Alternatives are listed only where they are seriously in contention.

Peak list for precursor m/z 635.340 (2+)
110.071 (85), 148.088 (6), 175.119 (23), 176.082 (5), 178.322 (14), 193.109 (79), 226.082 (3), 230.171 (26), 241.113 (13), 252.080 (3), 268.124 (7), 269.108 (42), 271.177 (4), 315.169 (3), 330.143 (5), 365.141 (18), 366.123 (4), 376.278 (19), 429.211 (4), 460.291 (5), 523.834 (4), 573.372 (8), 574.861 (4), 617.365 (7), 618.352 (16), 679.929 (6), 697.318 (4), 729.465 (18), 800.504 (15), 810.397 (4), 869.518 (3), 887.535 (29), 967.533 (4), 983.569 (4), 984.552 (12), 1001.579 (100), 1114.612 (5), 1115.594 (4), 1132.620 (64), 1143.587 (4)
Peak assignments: 175.119 = y1; 460.291 = y4; 573.372 = y5; 729.465 = y7; 800.504 = y8; 887.535 = y9; 1001.579 = y10; 1132.620 = y11; 269.108 = b2; 697.318 = b7; 810.397 = b8; 271.177 = y2-NH3; 869.518 = y9-H2O; 983.569 = y10-H2O; 984.552 = y10-NH3; 1114.612 = y11-H2O; 1115.594 = y11-NH3; 365.141 = b3-H2O; 366.123 = b3-NH3; 241.113 = a2; 315.169 = internal SAGV; 330.143 = internal NSAG; 110.071 = imm H
Sequences that fit: {"HMNSAGVLATLR": "99%"}
Modified residues: none
Chemical formula: C53H92N18O16S
Theoretical neutral mass: 1268.6659 Da
Intensity explained: 69%
Protein's organism: Homo sapiens
Observed mass: 1268.665 Da
Order not fixed by the main ion series: G6-V7, A9-L11

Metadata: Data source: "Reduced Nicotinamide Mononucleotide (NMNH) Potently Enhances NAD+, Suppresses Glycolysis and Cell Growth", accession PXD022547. Species of origin: Homo sapiens. Recorded for this sample: material: cultured cells. Digestion of the proteins employed trypsin. Run on Orbitrap Fusion Lumos, fragmented with HCD.